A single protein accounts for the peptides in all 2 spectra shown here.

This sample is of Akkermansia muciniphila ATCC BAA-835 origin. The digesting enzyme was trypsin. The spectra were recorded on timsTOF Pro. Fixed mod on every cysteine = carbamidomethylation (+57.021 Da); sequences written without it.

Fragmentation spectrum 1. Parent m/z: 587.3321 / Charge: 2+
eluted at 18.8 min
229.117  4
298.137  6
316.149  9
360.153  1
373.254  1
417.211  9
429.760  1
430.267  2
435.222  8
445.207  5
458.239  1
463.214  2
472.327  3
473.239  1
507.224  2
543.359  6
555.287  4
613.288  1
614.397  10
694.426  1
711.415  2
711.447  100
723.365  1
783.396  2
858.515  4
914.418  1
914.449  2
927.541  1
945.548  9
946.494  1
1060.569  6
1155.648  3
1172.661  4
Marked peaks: y_3 (373.254), y_4 (472.327), y_5 (543.359), y_6 (614.397), y_7 (711.447), y_8 (858.515), y_8^2 (429.760), y_9 (945.548), y_10 (1060.569), b_2 (229.117), b_3 (316.149), b_4 (463.214), y_7-NH3 (694.426), y_9-H2O (927.541), b_3-H2O (298.137), b_4-H2O (445.207), b_8-H2O (783.396), a_4 (435.222)
Sequence: LDSFPAAVVVR 99%

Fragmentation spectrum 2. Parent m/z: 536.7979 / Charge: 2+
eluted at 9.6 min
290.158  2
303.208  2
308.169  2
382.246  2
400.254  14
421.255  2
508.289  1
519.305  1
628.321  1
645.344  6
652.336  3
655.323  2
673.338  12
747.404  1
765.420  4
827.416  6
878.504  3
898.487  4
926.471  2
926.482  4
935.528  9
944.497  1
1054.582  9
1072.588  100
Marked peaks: y_4 (400.254), y_6 (652.336), y_7 (765.420), y_8 (878.504), y_9 (935.528), b_3 (308.169), b_4 (421.255), b_6 (673.338), b_8 (827.416), b_9 (926.482), y_4-H2O (382.246), y_7-H2O (747.404), b_3-H2O (290.158), b_6-H2O (655.323), a_6 (645.344), a_9 (898.487), prec (1072.588)
Sequence: HGLLDHPGVK 99%

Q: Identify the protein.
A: Redoxin domain protein (Amuc_0260, B2UMF4).

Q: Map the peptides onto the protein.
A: HGLLDHPGVK (456-465), LDSFPAAVVVR (511-521).

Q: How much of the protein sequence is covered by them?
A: 21/730 residues (3%).